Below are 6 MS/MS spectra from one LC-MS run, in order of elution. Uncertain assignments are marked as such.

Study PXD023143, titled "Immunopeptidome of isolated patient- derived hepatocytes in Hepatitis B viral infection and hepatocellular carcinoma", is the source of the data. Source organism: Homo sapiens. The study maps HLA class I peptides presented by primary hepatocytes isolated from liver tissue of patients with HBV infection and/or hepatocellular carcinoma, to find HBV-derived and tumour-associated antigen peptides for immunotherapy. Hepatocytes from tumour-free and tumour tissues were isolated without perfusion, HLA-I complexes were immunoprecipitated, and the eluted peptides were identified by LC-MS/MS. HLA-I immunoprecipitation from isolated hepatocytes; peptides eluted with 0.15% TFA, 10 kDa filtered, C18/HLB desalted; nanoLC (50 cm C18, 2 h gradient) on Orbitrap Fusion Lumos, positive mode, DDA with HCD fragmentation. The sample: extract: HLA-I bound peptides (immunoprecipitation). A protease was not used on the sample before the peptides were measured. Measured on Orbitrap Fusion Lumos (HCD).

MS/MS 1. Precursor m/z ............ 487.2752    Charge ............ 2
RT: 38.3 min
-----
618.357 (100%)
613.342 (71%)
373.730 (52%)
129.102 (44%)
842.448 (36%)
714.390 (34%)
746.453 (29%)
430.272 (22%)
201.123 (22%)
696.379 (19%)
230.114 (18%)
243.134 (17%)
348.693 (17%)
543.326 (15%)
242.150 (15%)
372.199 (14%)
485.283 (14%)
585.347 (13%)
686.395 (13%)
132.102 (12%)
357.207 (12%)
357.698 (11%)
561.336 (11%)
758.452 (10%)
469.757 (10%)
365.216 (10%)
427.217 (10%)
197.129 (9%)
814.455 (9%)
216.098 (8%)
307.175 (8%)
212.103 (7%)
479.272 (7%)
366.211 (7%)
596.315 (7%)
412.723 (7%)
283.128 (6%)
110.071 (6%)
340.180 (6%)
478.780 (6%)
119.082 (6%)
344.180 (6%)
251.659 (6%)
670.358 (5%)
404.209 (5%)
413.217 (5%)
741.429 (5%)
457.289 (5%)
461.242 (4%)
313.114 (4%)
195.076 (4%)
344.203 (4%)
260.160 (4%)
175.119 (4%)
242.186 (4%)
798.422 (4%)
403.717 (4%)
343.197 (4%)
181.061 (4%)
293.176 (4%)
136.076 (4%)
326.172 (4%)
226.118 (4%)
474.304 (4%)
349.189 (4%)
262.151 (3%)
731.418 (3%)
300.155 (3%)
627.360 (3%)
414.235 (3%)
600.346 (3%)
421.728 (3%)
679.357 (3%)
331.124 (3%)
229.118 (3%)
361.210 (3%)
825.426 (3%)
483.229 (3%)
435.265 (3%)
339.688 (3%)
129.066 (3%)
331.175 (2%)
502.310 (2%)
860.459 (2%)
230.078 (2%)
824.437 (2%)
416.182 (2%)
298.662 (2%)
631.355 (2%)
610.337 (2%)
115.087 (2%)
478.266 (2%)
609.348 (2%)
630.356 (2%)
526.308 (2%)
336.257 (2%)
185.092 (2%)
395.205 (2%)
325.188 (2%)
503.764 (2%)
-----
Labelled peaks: 132.102 (y1), 216.098 (b2), 242.150 (y2-18), 243.134 (y2-17), 260.160 (y2), 298.662 (b5-17^2), 307.175 (b5^2), 343.197 (y3-18), 344.180 (y3-17), 344.203 (a3), 348.693 (b6-18^2), 349.189 (b6-17^2), 357.698 (b6^2), 361.210 (y3), 372.199 (b3), 412.723 (b7-18^2), 413.217 (b7-17^2), 421.728 (b7^2), 457.289 (a4), 478.266 (parent-18^2), 485.283 (b4), 526.308 (int. QRLQ), 585.347 (a5), 596.315 (b5-17), 613.342 (b5), 686.395 (a6), 696.379 (b6-18), 714.390 (b6), 741.429 (y6-17), 758.452 (y6), 814.455 (a7), 824.437 (b7-18), 825.426 (b7-17), 842.448 (b7)
Possible peptides: {"SQRLQTQI": 0.85, "anything else": 0.15}
Explained intensity: 41% | Precursor neutral mass: 972.536 Da | Order not fixed by the main ion series: S1-Q2
Probable co-eluting peptide: DLKGSLVSR (2+, m/z 487.79): 175.119 (y1), 229.118 (b2), 262.151 (y2), 414.235 (b4), 474.304 (y4), 561.336 (y5), 618.357 (y6), 746.453 (y7)

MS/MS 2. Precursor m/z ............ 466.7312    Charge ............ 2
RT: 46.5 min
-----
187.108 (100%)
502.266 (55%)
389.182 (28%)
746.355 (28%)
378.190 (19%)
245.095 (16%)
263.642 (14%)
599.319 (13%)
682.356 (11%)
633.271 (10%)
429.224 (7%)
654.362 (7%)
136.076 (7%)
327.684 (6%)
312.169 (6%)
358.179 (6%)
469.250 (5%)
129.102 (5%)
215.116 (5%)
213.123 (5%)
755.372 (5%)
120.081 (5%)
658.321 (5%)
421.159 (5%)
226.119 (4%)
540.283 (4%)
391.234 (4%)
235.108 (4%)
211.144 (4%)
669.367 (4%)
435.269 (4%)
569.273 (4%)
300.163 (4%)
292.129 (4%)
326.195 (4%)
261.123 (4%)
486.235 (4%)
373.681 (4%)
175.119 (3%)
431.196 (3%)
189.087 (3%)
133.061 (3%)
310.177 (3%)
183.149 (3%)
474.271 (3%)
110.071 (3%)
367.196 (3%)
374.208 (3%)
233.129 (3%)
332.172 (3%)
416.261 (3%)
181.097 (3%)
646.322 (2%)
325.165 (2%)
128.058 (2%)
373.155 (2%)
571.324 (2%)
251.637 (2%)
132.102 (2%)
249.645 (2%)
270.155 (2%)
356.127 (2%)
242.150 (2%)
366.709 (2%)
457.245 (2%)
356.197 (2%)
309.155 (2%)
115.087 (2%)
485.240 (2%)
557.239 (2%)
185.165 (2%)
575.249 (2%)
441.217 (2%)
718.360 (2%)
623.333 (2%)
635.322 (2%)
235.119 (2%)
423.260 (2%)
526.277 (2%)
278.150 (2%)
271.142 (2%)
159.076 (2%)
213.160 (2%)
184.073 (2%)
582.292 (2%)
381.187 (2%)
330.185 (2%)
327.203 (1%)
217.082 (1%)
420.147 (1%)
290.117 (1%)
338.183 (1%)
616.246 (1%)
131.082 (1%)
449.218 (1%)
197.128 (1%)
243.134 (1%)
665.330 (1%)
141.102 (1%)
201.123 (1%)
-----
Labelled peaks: 136.076 (Y immonium), 183.149 (a2), 187.108 (y2), 211.144 (b2), 356.197 (b3-18), 367.196 (y4-64), 373.155 (int. QPM[Oxidation]), 374.208 (b3), 389.182 (int. PYQ), 431.196 (y4), 474.271 (a4), 485.240 (b4-17), 486.235 (int. PYQP), 502.266 (b4), 571.324 (a5), 582.292 (b5-17), 599.319 (b5), 633.271 (int. PYQPM[Oxidation]), 658.321 (y6-64), 682.356 (b6-64), 718.360 (a6), 746.355 (b6), 755.372 (y7-64)
Possible peptides: {"IPYQPM[Oxidation]PA": 0.75, "anything else": 0.25}
Precursor neutral mass: 931.448 Da

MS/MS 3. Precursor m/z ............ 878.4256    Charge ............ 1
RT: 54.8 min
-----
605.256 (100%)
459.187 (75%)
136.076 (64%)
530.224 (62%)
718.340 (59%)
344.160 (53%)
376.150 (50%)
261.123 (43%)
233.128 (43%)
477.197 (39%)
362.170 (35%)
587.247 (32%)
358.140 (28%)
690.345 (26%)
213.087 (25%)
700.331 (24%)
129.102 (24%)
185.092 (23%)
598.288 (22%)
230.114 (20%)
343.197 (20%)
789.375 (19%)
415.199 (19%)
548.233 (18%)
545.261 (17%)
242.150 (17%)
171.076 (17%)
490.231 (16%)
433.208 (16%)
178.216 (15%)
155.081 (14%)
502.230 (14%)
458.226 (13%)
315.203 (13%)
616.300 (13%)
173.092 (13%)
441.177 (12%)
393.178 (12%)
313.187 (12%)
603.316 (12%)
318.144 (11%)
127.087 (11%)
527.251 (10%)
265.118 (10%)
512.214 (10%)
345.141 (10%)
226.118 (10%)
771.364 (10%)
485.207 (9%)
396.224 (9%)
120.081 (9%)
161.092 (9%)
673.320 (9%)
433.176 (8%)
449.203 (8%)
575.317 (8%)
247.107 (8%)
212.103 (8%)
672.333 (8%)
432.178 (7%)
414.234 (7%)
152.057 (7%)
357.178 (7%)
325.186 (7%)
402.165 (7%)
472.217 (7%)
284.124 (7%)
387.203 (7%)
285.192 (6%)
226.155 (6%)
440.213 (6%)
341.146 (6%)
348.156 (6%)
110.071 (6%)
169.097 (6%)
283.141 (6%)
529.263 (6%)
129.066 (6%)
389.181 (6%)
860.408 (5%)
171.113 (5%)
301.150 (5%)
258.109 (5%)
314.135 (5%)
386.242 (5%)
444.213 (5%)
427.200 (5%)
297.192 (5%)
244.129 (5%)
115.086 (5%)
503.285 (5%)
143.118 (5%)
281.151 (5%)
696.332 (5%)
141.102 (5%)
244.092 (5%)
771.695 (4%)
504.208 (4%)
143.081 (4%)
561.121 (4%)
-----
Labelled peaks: 129.066 (int. AG), 136.076 (Y immonium), 143.081 (y2-18), 143.118 (int. GL-28), 155.081 (int. TA-18), 161.092 (y2), 171.113 (int. GL), 173.092 (int. TA), 185.092 (a2), 212.103 (int. TAG-18), 213.087 (b2), 230.114 (int. TAG), 233.128 (int. PY-28), 242.150 (int. AGL), 247.107 (int. YT-18), 261.123 (int. PY), 265.118 (int. YT), 313.187 (y4-18), 343.197 (int. TAGL), 344.160 (int. PYT-18), 348.156 (a3), 362.170 (int. PYT), 376.150 (b3), 393.178 (int. YTAG), 433.208 (int. PYTA), 449.203 (a4), 459.187 (b4-18), 477.197 (b4), 490.231 (int. PYTAG), 503.285 (y6), 530.224 (b5-18), 548.233 (b5), 587.247 (b6-18), 603.316 (int. PYTAGL), 605.256 (b6), 690.345 (a7), 700.331 (b7-18), 718.340 (b7), 771.364 (b8-18), 789.375 (b8), 860.408 (parent-18)
Possible peptides: {"DPYTAGLAA": 0.95}
Explained intensity: 66% | Precursor neutral mass: 877.418 Da | Order not fixed by the main ion series: D1-P2

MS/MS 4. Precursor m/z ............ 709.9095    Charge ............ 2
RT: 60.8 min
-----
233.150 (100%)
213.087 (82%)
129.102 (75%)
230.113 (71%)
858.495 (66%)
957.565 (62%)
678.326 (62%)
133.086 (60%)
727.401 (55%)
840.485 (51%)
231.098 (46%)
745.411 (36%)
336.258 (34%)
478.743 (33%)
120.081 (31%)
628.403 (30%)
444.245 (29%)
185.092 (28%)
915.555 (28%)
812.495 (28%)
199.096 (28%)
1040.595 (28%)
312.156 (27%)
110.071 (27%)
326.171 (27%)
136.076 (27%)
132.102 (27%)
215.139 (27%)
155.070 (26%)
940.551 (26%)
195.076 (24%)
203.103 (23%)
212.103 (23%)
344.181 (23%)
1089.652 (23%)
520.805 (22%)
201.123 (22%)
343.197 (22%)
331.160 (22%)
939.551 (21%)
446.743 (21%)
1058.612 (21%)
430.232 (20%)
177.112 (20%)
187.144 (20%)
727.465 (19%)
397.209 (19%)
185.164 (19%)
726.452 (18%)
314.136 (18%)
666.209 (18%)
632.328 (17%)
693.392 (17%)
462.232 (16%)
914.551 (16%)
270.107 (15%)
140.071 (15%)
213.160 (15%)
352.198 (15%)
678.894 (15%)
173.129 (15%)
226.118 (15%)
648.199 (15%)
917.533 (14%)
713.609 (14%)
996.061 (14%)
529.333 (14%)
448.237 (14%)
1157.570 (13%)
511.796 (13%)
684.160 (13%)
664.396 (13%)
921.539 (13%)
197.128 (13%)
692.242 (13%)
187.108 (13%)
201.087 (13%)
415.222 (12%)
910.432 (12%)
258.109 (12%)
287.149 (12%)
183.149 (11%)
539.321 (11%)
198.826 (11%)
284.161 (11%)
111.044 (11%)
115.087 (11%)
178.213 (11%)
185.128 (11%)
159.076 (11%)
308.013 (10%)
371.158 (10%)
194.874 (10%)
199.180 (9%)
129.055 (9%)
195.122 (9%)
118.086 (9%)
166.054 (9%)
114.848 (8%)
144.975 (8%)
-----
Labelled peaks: 132.102 (y1), 203.103 (a2), 213.087 (b2-18), 215.139 (y2-18), 231.098 (b2), 233.150 (y2), 312.156 (b3-18), 331.160 (int. TQT), 343.197 (y3-18), 344.181 (y3-17), 430.232 (int. VTQT), 444.245 (y4-18), 520.805 (b10-18^2), 632.328 (b6), 727.401 (b7-18), 745.411 (b7), 840.485 (b8-18), 858.495 (b8), 939.551 (b9-18), 957.565 (b9), 1040.595 (b10-18), 1058.612 (b10), 1089.652 (y10)
Possible peptides: {"ETVSSKIIVTQTI": 0.99}
Explained intensity: 37% | Precursor neutral mass: 1417.804 Da | Order not fixed by the main ion series: E1-T2, S4-K6

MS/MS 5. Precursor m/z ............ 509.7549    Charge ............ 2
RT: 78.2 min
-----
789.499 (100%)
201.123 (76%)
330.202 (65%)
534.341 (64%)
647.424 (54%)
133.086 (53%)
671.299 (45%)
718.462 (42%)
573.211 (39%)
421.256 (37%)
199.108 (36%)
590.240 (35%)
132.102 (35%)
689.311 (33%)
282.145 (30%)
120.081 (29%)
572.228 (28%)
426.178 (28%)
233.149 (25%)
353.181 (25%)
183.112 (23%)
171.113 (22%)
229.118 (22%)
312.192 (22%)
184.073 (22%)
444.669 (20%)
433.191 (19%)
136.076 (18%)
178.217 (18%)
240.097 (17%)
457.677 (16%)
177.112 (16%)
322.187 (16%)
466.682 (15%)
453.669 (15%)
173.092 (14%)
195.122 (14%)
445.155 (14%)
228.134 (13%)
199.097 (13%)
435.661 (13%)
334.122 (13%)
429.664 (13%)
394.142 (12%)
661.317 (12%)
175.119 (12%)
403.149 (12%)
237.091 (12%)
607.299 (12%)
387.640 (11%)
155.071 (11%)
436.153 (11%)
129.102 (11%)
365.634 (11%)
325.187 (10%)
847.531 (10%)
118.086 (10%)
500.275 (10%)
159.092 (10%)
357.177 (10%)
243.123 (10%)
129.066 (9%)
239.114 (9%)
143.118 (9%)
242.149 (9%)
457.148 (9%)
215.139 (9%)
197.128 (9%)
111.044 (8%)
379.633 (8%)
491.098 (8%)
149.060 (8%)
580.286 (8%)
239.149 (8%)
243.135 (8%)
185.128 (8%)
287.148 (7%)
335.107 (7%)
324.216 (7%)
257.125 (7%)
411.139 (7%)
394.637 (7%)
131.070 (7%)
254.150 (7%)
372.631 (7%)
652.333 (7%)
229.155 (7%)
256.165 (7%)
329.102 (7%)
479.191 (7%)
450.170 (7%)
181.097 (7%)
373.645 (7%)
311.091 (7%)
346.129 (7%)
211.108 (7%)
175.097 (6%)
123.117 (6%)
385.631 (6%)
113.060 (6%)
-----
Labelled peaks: 132.102 (y1), 159.092 (W immonium), 215.139 (y2-18), 233.149 (y2), 239.114 (b2-18), 240.097 (b2-17), 257.125 (b2), 312.192 (y3-18), 330.202 (y3), 426.178 (b3-17), 433.191 (int. WM[Oxidation]V), 572.228 (b4-18), 573.211 (b4-17), 590.240 (b4), 661.317 (a5), 671.299 (b5-18), 689.311 (b5)
Possible peptides: {"QQWM[Oxidation]VPTI": 0.95}
Explained intensity: 25% | Precursor neutral mass: 1017.495 Da | Order not fixed by the main ion series: W3-M4

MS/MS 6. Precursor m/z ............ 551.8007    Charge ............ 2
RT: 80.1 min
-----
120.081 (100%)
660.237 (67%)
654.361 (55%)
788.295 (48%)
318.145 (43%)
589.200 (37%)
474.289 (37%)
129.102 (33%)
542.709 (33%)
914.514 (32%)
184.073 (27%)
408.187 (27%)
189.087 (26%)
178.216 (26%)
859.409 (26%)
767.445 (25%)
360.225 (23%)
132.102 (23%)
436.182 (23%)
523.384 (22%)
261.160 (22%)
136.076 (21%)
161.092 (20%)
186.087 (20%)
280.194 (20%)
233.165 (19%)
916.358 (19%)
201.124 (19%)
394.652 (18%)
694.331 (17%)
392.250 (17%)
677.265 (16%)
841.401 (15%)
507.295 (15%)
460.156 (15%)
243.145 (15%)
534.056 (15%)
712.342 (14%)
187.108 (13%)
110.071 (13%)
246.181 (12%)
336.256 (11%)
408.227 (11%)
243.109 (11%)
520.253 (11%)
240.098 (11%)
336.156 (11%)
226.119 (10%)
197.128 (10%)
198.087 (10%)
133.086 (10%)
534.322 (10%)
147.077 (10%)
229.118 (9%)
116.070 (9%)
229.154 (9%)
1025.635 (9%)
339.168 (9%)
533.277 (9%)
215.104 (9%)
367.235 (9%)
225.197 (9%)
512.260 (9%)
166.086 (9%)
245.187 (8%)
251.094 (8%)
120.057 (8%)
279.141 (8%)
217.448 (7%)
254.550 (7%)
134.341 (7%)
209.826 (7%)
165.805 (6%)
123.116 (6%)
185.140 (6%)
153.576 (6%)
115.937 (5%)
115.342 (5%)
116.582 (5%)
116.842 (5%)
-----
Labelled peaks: 120.081 (F immonium), 161.092 (a2), 189.087 (b2), 229.154 (y2-17), 246.181 (y2), 318.145 (b3-18), 336.156 (b3), 360.225 (y3), 408.227 (int. FIF), 507.295 (y4), 654.361 (y5), 767.445 (y6), 914.514 (y7)
Possible peptides: {"TSFIFFNKV": 0.98}
Explained intensity: 27% | Precursor neutral mass: 1101.587 Da | Order not fixed by the main ion series: T1-S2, K8-V9